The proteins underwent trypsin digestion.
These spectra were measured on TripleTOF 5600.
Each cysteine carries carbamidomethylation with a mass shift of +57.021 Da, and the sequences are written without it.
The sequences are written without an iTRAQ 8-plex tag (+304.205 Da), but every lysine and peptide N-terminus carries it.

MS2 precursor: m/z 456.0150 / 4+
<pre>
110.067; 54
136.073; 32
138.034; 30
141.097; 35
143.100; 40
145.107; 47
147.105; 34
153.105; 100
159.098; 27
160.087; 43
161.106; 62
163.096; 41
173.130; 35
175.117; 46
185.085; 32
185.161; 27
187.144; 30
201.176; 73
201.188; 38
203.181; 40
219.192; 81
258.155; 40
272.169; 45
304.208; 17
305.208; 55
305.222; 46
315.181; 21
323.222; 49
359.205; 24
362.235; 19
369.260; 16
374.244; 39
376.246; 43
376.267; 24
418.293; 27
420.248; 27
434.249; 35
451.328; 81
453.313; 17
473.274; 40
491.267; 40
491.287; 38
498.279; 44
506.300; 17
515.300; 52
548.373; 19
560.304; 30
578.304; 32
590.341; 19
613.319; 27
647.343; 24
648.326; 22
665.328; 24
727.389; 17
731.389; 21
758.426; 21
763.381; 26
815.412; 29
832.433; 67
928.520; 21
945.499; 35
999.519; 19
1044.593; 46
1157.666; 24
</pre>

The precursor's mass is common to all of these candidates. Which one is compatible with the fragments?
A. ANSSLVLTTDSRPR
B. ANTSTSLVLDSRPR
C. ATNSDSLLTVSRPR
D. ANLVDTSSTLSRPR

Result: A, ANSSLVLTTDSRPR.

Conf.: 0.99
Explained peaks: 175.117 y1; 258.155 y4^2; 272.169 y2; 305.208 tag ion; 376.246 b1; 473.274 b2-17; 498.279 y4-17; 515.300 y4; 560.304 b3-17; 731.389 y6; 815.412 y7-17; 832.433 y7; 945.499 y8; 1044.593 y9; 1157.666 y10